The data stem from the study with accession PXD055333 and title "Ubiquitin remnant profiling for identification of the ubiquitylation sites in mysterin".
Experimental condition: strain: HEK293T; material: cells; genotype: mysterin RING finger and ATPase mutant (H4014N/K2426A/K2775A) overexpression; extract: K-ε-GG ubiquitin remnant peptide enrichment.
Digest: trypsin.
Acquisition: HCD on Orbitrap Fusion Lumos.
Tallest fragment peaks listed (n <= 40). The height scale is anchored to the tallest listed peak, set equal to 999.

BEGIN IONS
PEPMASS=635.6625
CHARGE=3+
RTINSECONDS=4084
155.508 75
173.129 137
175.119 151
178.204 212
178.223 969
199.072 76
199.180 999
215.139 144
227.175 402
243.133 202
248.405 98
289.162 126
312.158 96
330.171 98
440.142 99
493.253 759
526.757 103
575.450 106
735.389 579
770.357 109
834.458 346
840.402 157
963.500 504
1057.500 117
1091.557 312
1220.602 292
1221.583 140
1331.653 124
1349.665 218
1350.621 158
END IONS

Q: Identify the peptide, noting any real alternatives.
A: LLESLEEQEVK[GG]GFNR (prob. 0.99)

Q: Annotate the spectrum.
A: 175.119 = y1, 289.162 = y2, 493.253 = y4, 735.389 = y5, 834.458 = y6, 963.500 = y7, 1091.557 = y8, 1220.602 = y9, 227.175 = b2, 199.180 = a2, 215.139 = internal LE-CO, 243.133 = internal LE

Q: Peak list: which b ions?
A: b2.

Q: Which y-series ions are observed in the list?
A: y1, y2, y4, y5, y6, y7, y8 and y9.